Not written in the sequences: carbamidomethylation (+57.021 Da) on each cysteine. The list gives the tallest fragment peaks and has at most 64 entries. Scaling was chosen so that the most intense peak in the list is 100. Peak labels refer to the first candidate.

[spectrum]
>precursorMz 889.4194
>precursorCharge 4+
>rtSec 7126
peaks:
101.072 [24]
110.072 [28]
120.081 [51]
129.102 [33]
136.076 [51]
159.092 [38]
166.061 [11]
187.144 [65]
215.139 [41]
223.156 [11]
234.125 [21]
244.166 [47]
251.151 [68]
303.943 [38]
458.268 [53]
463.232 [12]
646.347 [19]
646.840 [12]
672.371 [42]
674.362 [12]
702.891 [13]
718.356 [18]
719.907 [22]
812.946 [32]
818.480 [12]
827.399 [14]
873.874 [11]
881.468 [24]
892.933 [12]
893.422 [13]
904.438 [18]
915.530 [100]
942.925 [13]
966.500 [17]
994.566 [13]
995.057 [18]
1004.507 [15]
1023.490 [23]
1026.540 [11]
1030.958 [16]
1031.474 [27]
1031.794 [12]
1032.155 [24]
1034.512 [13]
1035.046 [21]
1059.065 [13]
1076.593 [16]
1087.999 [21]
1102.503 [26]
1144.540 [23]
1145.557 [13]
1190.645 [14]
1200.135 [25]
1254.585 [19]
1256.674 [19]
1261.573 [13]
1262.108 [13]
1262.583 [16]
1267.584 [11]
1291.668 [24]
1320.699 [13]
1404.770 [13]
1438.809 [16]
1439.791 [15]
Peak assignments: 674.362: y5, 1004.507: y8, 1254.585: y10, 827.399: y14^2, 892.933: y15^2, 1023.490: y17^2, 1087.999: y18^2, 1144.540: y19^2, 1261.573: y21^2, 1031.474: y26^3, 251.151: b2, 463.232: b4, 718.356: b7, 904.438: b8, 1267.584: b11, 129.102: y1-18, 1102.503: b10-18, 942.925: b16-17^2, 223.156: a2, 101.072: immonium Q, 110.072: immonium H, 120.081: immonium F, 136.076: immonium Y, 159.092: immonium W
Proposed sequence: LHPDPGTWESFLENFMDGKVSYGSWYQHVK (probable)
Mods: none
Calculated monoisotopic mass: 3553.6401 Da
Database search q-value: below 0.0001
Precursor neutral mass: 3553.648 Da
Order not fixed by the main ion series: L1-H2, P3-D4, P5-T7, S10-F11, N14-F15, D17-V20, S21-Y22, G23-W25, Y26-K30

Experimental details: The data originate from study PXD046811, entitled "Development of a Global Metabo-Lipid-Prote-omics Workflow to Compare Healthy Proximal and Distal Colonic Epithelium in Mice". The sample is from Mus musculus. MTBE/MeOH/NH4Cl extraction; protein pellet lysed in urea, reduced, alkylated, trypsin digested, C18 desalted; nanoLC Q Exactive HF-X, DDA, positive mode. Recorded for this sample: genotype: wild type; health: healthy. The digestion used trypsin. The peptide ions were fragmented by HCD; the mass spectrometer was Q Exactive HF-X.